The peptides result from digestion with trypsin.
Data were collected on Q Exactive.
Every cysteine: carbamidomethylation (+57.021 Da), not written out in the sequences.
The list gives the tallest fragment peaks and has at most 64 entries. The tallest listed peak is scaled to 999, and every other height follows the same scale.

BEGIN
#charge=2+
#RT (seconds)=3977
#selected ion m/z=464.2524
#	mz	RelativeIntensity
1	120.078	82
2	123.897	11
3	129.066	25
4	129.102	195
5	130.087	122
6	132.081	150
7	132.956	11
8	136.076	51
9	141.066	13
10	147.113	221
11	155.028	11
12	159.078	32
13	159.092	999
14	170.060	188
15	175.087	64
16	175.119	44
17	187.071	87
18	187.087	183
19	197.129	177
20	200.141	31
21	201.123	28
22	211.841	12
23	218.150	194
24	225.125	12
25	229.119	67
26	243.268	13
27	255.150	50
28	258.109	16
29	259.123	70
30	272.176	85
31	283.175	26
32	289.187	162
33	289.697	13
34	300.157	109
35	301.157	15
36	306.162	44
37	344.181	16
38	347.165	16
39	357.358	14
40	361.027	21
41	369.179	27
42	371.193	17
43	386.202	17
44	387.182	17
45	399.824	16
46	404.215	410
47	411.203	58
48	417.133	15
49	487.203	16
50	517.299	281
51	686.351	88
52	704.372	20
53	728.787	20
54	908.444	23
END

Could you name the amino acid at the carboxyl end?
Lysine, i.e. K.

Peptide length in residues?
Peptide length = 8 residues.

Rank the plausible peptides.
#1 [Gln->pyro-Glu]-QLWIDAAK 0.99

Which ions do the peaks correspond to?
129.102 is y1-H2O, 130.087 is y1-NH3, 147.113 is y1, 159.078 is internal-DA-CO, 159.092 is immonium W, 187.071 is internal-DA, 197.129 is a2, 200.141 is y2-H2O, 201.123 is y2-NH3, 218.150 is y2, 225.125 is b2, 229.119 is internal-ID, 258.109 is internal-DAA, 289.187 is y3, 300.157 is internal-IDA, 371.193 is internal-IDAA, 386.202 is y4-H2O, 404.215 is y4, 411.203 is b3, 517.299 is y5, 686.351 is y6-NH3

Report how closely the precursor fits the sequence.
From the calculated m/z, 464.2504, an error of +4.4 ppm follows.

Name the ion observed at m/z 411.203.
m/z 411.203, ion b3, the first 3 residues (QLW), charge 1+.